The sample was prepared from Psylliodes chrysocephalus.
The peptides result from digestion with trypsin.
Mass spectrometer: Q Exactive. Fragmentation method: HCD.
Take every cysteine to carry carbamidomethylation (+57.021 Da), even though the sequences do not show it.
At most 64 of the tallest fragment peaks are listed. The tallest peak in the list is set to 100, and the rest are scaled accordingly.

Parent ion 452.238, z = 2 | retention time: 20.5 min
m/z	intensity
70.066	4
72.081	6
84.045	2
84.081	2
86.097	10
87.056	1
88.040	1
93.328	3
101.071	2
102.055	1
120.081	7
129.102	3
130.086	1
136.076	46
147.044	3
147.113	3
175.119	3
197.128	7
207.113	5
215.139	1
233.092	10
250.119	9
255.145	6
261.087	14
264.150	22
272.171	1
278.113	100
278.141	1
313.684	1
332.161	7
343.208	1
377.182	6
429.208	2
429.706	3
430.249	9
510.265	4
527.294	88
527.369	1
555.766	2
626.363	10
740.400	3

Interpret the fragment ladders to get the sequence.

The precursor sits at m/z 452.238 with charge 2+, so the neutral mass is 902.461 Da.

In the y series, reading runs from the C-terminus and begins at water plus a proton (19.018):
y1 175.119: +156.101 = R
y2 272.171: +97.052 = P
y3 343.208: +71.037 = A
y5 527.294: +184.086 = tentatively P + S, order unknown
y6 626.363: +99.069 = V
y7 740.400: +114.037 = N
Subtracting the last y ion from MH+: 163.07 = Y

With a proton (1.007) as the starting point, the b ladder from the N-terminus reads:
b2 278.113: +277.106 = tentatively N + Y, order unknown
b3 377.182: +99.069 = V

From these steps alone: YNV{184.086}APR.

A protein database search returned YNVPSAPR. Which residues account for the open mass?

184.086 Da is PS, whose residues add up to 184.085.
The peptide's calculated mass is 902.461 Da.

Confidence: high
Assignments: 278.113 [b2], 527.294 [y5], 136.076 [imm(Y)], 264.150 [y5^2], 261.087 [b2-NH3], 626.363 [y6], 250.119 [a2], 197.128 [internal-VP], 255.145 [y2-NH3], 72.081 [imm(V)], 377.182 [b3], 207.113 [y4-NH3^2], 70.066 [imm(P)], 510.265 [y5-NH3], 175.119 [y1], 740.400 [y7], 272.171 [y2], 313.684 [y6^2], 87.056 [imm(N)], 343.208 [y3]